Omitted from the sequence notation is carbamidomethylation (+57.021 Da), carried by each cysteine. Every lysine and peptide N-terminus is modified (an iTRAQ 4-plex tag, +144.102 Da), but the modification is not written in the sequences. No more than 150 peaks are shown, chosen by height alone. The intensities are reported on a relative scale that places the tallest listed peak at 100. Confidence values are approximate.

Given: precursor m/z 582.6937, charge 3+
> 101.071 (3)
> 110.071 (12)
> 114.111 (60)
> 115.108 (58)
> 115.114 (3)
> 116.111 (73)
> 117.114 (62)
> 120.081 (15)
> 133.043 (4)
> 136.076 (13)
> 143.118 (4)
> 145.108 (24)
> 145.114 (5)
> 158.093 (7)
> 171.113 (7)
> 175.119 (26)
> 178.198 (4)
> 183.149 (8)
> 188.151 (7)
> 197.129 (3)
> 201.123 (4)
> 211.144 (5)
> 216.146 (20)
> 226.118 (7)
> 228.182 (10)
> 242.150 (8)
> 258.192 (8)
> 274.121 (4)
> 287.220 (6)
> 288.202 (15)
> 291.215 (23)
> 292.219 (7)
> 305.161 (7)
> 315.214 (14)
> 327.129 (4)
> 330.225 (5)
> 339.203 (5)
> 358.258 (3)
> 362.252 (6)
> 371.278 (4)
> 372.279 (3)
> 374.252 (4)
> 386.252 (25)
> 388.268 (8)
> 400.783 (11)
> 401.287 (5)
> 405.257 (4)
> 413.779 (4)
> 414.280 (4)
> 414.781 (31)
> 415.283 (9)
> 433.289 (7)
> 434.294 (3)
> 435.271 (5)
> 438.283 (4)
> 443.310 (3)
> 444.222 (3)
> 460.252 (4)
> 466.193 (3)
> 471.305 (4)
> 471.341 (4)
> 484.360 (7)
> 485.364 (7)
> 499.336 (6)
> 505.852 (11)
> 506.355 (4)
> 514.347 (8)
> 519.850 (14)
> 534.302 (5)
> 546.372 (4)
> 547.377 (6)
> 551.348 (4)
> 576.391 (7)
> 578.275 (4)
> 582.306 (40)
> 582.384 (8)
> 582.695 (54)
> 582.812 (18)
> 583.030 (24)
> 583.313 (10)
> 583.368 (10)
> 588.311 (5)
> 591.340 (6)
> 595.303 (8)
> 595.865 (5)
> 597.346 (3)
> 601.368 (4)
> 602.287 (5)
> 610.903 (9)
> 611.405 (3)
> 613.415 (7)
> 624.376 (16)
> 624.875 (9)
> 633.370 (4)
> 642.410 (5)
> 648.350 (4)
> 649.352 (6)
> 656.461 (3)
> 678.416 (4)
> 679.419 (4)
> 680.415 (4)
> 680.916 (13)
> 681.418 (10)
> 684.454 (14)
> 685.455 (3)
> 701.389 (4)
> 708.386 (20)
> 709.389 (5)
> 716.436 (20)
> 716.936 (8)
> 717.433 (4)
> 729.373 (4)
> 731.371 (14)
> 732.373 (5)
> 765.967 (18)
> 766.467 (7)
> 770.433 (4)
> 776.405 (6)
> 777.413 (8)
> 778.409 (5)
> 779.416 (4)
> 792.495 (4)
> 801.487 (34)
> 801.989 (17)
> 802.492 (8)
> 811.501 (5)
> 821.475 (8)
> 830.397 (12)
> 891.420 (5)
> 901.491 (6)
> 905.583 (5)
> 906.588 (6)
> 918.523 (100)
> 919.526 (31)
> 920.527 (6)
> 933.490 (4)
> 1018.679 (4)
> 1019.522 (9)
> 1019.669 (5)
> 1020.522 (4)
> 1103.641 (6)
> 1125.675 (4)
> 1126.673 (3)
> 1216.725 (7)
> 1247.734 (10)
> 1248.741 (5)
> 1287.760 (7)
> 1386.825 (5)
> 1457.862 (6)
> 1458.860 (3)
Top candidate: AVALGKPILCLFR (99%)
Mods: only the fixed ones
Elemental formula: C76[13C]6H140N20[15N]2O17S
Precursor error: -2.1 ppm
Intensity explained: 60%
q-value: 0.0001
Species: Mus musculus
Neutral mass: 1745.059 Da
Peak labels: 175.119 y1, 435.271 y3, 595.303 y4, 708.386 y5, 821.475 y6, 918.523 y7, 595.865 y8²⁺, 1247.734 y9, 624.376 y9²⁺, 680.916 y10²⁺, 716.436 y11²⁺, 765.967 y12²⁺, 216.146 b1, 315.214 b2, 386.252 b3, 499.336 b4, 414.781 b6²⁺, 519.850 b8²⁺, 576.391 b9²⁺, 158.093 y1-NH3, 305.161 y2-NH3, 578.275 y4-NH3, 901.491 y7-NH3, 188.151 a1, 287.220 a2, 358.258 a3, 471.341 a4, 582.695 parent³⁺, 143.118 int(VA-CO), 171.113 int(VA), 183.149 int(PI-CO), 211.144 int(PI), 242.150 int(ALG), 274.121 int(LC), 330.225 int(GK), 443.310 int(LGK), 514.347 int(ALGK), 597.346 int(PILCL), 120.081 imm(F), 133.043 imm(C(cam)), 145.108 whole tag, 114.111 reporter ion, 115.108 reporter ion, 115.114 reporter ion, 116.111 reporter ion, 117.114 reporter ion, 415.283 b6²⁺ iso1, 583.030 parent³⁺ iso1, 583.368 parent³⁺ iso2, 624.875 y9²⁺ iso1, 681.418 y10²⁺ iso1, 709.389 y5 iso1, 716.936 y11²⁺ iso1, 717.433 y11²⁺ iso2, 766.467 y12²⁺ iso1, 919.526 y7 iso1, 920.527 y7 iso2, 1248.741 y9 iso1

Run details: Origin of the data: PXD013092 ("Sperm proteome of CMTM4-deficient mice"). Sample species: Mus musculus. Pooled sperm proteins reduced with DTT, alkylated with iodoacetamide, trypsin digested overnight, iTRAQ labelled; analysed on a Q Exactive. Enzyme used for proteolysis: trypsin. For these measurements the instrument was Q Exactive.